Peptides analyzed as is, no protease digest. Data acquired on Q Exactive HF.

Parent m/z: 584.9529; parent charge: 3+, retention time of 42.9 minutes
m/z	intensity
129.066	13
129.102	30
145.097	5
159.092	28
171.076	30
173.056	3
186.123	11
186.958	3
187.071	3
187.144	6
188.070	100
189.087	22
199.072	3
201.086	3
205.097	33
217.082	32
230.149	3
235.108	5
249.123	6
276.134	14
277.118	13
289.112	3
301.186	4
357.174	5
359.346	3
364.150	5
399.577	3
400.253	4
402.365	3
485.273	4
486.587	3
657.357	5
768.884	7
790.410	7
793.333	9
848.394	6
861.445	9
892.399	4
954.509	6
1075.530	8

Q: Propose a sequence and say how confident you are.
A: TDFEGKDVATKVGEAW
Estimated confidence: 99%

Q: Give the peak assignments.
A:
ion	m/z
y1	205.097
y2	276.134
y7	790.410
y8	861.445
y10	1075.530
y14^2+	768.884
b2	217.082
b3	364.150
b7	793.333
b8	892.399
b2-H2O	199.072
a2	189.087
int. ATK	301.186
int. VGEA	357.174
int. VATK	400.253
immonium W	159.092

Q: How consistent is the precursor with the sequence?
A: Calculated m/z 584.9528 implies an error of +0.1 ppm.

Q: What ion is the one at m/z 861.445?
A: m/z 861.445 is identified as y8, representing the last 8 residues (ATKVGEAW), charge 1+.